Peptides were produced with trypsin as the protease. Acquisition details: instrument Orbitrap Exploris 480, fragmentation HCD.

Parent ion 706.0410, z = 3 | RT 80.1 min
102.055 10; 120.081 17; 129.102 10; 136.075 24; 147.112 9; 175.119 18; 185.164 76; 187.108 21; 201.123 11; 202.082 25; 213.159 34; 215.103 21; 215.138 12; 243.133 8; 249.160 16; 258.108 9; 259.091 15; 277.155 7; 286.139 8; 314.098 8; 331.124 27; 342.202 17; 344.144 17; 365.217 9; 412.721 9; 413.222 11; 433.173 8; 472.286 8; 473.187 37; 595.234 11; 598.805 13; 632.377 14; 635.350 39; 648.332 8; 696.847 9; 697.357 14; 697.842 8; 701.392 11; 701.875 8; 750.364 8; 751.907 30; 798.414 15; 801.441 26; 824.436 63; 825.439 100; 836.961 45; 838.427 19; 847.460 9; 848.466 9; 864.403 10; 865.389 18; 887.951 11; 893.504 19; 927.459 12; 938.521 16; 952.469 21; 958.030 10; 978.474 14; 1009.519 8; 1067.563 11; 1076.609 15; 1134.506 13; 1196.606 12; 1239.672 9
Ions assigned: y1 = 175.119; y14++ = 751.907; y15++ = 801.441; y16++ = 836.961; y17++ = 893.504; y18++ = 958.030; b2 = 202.082; b3 = 331.124; b3-NH3 = 314.098; b7-H2O = 697.357; b15-H2O++ = 798.414; imm. E = 102.055
Putative peptide: SNELAVTC[+57.0215]GRPITITAVSAR
ID confidence: 0.90
Molecular formula: C88H154N28O30S | Calculated monoisotopic mass: 2115.1106 Da | Cleavages seen: 6 of 19 | Neutral mass: 2115.101 Da | Stretches of unproven order: S1-N2, T7-A19